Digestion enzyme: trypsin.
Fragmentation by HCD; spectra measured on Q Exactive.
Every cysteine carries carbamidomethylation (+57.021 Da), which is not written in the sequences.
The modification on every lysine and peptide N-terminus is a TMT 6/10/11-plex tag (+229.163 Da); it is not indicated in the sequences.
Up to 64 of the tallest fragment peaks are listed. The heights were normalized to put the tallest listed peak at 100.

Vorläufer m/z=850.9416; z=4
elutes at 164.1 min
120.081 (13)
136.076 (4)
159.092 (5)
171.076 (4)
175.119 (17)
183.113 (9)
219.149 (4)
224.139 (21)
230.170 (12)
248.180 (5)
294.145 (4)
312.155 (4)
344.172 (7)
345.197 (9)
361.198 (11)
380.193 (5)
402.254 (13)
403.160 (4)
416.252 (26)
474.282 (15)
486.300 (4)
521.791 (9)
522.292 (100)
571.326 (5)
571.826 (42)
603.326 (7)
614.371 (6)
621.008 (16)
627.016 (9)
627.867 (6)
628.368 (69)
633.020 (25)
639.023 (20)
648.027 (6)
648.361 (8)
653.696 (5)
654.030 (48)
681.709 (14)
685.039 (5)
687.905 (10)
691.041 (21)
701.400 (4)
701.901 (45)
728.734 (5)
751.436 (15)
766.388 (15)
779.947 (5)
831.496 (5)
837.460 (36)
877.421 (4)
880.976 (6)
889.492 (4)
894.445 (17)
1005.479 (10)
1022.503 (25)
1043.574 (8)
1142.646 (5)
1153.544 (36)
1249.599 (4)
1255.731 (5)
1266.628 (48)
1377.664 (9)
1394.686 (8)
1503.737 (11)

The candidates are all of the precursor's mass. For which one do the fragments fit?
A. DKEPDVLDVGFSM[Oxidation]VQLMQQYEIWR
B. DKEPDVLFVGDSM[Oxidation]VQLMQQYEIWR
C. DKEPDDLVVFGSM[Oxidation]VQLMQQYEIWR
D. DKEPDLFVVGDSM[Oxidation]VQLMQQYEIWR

Answer B: DKEPDVLFVGDSM[Oxidation]VQLMQQYEIWR. Count the b and y ions that match: 21 for A, 24 for B, 17 for C and 20 for D.

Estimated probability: 99%
Peak annotations: 120.08 [imm(F)] | 136.08 [imm(Y)] | 159.09 [imm(W)] | 175.12 [y1] | 230.17 [tag ion] | 312.16 [int(PDV)] | 344.17 [y2-NH3] | 345.20 [b1] | 361.20 [y2] | 416.25 [b3^2] | 474.28 [y3] | 522.29 [b5^2] | 571.83 [b6^2] | 603.33 [y4] | 628.37 [b7^2] | 701.90 [b8^2] | 751.44 [b9^2] | 766.39 [y5] | 779.95 [b10^2] | 831.50 [b3] | 837.46 [b11^2] | 877.42 [y6-NH3] | 880.98 [b12^2] | 894.45 [y6] | 1005.48 [y7-NH3] | 1022.50 [y7] | 1043.57 [b5] | 1142.65 [b6] | 1153.54 [y8] | 1249.60 [y9-NH3] | 1255.73 [b7] | 1266.63 [y9] | 1377.66 [y10-NH3] | 1394.69 [y10]